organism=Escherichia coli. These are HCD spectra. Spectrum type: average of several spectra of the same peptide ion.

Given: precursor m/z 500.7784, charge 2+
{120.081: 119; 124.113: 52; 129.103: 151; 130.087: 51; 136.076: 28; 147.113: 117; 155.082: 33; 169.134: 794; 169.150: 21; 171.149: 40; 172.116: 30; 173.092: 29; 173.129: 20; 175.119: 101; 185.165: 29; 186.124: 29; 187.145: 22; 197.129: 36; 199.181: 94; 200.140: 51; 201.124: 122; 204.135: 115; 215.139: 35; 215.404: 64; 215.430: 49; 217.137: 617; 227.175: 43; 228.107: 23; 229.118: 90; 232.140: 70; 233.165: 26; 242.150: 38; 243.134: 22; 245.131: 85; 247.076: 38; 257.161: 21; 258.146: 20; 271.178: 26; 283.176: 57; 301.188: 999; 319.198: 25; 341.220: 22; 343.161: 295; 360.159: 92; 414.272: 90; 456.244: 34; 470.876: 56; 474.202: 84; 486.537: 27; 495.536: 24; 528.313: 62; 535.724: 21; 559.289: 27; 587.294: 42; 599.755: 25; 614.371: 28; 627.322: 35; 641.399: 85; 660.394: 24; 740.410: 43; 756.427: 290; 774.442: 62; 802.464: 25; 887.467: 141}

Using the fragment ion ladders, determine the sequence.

Charge 2+ and m/z 500.7784 put the neutral mass of the precursor at 999.542 Da.

y ladder (C-terminus first), start = water + proton (19.018):
y1 147.113: +128.095 = K
y2 204.135: +57.022 = G
y3 301.188: +97.053 = P
y4 414.272: +113.084 = L/I
y5 528.313: +114.041 = N
y6 641.399: +113.086 = L/I
y7 756.427: +115.028 = D
y8 887.467: +131.040 = M
How far from the last y ion to MH+? 113.08 = L/I

Reading from the N-terminal end, the b series starts at a proton (1.007):
b2 245.131: +244.124 = a gap that could be F + P, or L/I + M
b3 360.159: +115.028 = D

Result: IMDINLPGK, 999.542 Da (calculated). Caveat: nothing in these steps tells L from I.

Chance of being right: 99%
Annotation:
  129.103 y1-H2O
  130.087 y1-NH3
  147.113 y1
  155.082 int(PG)
  186.124 y2-H2O
  201.124 int(DI-CO)
  204.135 y2
  217.137 a2
  229.118 int(DI)
  245.131 b2
  247.076 int(MD)
  283.176 y3-H2O
  301.188 y3
  341.220 int(INL)
  343.161 int(DIN)
  360.159 b3
  414.272 y4
  456.244 int(DINL)
  474.202 int(MDIN)
  528.313 y5
  641.399 y6
  756.427 y7
  887.467 y8